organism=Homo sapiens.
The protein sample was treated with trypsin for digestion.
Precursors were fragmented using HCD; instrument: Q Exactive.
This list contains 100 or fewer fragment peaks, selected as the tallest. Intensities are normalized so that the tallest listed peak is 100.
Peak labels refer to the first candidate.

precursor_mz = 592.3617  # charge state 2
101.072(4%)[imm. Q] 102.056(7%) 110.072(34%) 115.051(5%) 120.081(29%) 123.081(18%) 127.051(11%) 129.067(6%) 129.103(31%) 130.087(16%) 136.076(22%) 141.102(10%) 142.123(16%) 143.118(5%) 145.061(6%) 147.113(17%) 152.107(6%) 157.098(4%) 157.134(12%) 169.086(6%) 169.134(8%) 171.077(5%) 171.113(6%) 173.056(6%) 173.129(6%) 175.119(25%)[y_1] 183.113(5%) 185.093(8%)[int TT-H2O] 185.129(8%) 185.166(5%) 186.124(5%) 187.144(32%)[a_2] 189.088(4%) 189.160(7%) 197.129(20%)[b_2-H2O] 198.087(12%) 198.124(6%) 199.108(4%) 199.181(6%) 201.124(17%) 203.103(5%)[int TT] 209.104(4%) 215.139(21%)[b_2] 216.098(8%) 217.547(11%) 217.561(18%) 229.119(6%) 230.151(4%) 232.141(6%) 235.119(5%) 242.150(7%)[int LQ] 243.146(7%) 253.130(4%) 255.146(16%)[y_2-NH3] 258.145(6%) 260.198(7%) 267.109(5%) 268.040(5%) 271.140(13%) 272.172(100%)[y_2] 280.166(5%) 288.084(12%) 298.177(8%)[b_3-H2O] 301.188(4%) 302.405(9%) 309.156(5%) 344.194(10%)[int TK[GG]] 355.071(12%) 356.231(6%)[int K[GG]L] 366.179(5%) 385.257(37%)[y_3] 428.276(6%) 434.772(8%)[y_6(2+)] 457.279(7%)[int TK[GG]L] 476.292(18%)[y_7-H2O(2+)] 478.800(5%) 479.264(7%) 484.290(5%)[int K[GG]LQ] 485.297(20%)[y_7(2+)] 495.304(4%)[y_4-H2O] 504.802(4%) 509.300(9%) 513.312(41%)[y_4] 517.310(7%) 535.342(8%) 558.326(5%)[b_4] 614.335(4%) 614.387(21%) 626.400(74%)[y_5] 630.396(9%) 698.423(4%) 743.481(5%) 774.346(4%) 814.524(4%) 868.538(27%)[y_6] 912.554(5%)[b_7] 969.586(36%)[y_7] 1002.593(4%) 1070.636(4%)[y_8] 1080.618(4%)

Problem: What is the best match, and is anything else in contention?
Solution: LTTK[GG]LQIPR
Probability: 99%

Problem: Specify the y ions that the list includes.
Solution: y1, y2, y3, y4, y5, y6, y7 and y8.

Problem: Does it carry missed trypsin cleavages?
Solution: No missed cleavages.

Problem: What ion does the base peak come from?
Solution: The signal at m/z 272.172 is annotated y_2: the last 2 residues (PR), charge 1+.

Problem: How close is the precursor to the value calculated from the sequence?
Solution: The expected m/z is 592.3615, making the error +0.3 ppm.